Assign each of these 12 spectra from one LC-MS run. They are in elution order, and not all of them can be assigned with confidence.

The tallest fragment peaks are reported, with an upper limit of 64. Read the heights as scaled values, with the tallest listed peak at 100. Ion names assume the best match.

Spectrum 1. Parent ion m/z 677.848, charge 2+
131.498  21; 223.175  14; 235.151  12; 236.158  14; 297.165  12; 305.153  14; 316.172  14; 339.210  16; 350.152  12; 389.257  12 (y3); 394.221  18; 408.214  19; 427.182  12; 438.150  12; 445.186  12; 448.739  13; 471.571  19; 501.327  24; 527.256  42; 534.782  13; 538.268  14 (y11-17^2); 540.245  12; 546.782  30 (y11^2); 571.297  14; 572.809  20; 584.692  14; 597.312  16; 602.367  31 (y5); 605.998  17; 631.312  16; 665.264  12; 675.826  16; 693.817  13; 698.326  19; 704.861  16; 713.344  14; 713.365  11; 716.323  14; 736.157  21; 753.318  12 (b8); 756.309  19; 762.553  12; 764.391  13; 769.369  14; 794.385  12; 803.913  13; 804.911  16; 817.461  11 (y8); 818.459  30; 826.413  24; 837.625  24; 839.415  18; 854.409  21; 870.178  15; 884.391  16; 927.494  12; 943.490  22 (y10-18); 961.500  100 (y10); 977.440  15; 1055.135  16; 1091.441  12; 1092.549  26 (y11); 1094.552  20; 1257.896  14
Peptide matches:
- YVMGSGSAVNNKK	highly likely, 90%

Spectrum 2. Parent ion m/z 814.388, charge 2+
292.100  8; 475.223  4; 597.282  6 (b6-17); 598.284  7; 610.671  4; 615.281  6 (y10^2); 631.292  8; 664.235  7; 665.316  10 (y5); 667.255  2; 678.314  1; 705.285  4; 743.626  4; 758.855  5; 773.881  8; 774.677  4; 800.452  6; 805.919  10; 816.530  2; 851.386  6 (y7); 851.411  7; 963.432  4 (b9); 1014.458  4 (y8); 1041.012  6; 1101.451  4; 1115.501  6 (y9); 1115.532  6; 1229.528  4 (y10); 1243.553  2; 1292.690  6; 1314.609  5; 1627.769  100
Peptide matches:
- LGEVNTYADDM(ox)QKK	highly likely, 90%

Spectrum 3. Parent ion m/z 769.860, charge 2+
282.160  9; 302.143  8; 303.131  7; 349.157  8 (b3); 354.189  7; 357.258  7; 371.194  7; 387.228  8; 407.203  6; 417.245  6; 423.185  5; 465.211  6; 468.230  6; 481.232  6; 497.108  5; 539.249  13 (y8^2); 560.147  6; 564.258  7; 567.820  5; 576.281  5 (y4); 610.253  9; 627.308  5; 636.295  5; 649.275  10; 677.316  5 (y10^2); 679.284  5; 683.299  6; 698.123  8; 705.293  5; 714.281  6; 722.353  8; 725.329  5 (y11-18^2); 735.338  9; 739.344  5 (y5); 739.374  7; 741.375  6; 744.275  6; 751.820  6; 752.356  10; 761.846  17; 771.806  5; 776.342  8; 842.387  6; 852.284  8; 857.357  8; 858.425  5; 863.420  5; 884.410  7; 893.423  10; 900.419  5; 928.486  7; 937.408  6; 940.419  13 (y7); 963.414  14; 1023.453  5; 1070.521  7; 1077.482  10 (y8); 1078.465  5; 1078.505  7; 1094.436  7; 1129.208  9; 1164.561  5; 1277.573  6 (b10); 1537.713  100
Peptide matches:
- ANYLHSNYQWDK	almost certain, 99%

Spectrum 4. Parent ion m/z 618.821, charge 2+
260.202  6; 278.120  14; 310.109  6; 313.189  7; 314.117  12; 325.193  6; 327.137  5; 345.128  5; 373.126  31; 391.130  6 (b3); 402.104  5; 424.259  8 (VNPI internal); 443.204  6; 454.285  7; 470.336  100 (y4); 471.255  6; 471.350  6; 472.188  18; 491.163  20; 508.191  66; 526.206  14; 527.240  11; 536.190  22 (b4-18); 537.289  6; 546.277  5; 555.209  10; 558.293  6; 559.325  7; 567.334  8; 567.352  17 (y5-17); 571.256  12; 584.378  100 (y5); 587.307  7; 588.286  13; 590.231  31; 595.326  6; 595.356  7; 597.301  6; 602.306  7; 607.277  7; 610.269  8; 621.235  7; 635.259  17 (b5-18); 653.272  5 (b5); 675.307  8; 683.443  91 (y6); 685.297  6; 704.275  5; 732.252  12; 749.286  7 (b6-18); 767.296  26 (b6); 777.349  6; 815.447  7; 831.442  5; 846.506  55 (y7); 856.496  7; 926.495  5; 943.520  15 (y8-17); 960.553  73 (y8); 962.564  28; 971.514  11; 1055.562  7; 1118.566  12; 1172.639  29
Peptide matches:
- EM(ox)NYVNPIIK	almost certain, 99%

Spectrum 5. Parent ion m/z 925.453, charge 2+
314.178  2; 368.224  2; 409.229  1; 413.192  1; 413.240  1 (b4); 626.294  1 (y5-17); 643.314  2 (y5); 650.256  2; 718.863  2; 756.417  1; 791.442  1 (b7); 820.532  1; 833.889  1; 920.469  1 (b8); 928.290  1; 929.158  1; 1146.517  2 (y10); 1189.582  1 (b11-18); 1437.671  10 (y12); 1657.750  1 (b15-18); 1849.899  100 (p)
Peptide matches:
- ALEVYKSESEAYASFR	highly likely, 90%

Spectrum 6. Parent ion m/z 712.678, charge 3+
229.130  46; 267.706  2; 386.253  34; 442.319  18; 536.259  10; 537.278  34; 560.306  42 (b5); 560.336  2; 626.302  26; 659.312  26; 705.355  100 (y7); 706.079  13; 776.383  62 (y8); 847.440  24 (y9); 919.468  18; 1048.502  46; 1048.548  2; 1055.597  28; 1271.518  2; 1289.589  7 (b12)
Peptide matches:
- AFVEINEQGTEAAAGSASEVR	about even, 60%
- another sequence or form	about even, 40%

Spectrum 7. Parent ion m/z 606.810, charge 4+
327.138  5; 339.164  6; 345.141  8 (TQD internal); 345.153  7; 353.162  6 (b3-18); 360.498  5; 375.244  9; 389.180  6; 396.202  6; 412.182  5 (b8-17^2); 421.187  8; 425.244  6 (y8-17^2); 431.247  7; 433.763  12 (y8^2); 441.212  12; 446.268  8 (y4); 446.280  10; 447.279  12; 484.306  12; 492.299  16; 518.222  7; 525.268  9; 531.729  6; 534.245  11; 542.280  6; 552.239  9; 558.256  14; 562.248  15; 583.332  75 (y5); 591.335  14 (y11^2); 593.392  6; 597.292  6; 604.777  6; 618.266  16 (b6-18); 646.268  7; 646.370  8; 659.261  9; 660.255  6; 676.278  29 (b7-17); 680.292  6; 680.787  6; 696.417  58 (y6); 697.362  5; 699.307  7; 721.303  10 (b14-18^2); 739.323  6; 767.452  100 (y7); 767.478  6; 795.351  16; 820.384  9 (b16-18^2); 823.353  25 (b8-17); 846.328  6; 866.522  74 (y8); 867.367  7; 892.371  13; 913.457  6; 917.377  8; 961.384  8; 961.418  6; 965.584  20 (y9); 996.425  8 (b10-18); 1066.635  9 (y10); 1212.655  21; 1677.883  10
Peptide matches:
- QQNAHGGFSSTQDTVVALHALSR	highly likely, 90%

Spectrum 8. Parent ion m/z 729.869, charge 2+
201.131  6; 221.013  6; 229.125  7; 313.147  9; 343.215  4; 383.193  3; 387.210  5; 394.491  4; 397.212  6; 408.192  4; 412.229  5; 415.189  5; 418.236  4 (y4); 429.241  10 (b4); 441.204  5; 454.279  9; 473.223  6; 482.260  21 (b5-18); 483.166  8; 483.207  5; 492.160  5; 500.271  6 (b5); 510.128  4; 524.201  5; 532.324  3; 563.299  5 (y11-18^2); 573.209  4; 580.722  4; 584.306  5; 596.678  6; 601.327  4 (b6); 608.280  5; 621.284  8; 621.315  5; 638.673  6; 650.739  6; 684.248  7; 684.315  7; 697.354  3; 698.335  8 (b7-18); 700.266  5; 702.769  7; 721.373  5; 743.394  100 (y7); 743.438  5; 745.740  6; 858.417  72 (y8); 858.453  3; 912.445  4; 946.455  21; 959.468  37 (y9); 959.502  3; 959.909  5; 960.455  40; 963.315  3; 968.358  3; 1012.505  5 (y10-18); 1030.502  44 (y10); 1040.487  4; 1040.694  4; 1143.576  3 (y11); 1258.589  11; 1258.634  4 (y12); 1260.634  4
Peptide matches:
- SLDLATDPDLAAEK	almost certain, 99%

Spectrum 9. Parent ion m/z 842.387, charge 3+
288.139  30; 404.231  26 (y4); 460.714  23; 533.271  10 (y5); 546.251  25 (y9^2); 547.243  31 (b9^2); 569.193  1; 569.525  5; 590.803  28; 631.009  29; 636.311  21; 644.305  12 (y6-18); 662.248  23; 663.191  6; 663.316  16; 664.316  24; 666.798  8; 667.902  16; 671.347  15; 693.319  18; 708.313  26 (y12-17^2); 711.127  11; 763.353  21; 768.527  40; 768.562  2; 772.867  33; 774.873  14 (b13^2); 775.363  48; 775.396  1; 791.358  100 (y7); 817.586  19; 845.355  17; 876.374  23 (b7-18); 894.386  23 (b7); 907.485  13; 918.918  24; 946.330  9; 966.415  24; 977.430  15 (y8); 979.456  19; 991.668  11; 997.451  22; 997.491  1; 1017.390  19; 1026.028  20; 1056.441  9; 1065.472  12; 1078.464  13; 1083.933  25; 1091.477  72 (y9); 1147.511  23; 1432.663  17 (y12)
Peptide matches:
- YKESEQEAQIEVNWEEEAASR	highly likely, 90%

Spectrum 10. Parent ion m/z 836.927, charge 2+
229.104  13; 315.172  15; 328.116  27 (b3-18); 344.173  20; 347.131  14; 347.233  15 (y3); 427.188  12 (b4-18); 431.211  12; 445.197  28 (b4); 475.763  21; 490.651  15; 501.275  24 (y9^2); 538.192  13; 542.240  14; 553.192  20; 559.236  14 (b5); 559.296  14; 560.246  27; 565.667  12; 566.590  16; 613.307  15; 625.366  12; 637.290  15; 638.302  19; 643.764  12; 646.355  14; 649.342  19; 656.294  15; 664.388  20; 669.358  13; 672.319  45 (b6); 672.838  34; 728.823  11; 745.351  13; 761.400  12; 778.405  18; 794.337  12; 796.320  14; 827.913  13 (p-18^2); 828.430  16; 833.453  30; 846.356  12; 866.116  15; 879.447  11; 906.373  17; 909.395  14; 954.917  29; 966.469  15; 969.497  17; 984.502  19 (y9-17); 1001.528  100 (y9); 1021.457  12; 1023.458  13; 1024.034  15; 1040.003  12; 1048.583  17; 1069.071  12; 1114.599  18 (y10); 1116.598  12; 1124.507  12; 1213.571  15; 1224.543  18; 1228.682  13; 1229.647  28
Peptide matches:
- DTEVNLPESLNNTVK	highly likely, 90%

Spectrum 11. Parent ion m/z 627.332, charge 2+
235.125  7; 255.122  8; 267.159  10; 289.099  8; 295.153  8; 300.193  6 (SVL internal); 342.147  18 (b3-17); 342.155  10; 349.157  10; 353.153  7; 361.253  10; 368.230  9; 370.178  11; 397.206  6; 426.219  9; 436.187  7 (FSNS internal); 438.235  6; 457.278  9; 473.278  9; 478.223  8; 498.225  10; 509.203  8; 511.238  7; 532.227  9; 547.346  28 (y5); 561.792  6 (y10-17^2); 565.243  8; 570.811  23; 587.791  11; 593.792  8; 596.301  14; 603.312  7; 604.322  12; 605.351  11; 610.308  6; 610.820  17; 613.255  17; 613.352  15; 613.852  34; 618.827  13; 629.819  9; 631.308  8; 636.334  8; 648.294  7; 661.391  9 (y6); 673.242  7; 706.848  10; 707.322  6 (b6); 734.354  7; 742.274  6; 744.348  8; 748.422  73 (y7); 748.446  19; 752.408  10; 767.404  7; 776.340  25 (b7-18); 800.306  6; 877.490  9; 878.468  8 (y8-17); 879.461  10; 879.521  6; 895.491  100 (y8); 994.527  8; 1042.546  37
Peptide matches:
- NPFFSNSVLTK	almost certain, 99%

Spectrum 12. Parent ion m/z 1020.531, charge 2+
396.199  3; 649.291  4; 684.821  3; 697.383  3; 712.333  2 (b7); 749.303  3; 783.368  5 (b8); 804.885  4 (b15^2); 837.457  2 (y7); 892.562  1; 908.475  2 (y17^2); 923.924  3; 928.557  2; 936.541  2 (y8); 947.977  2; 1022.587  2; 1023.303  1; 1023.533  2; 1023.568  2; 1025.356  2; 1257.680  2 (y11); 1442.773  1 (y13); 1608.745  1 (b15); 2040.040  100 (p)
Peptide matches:
- (pyro)-QLSTGQNAPSHVYLEVVSK	highly likely, 90%

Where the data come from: Peptides were produced with trypsin as the protease.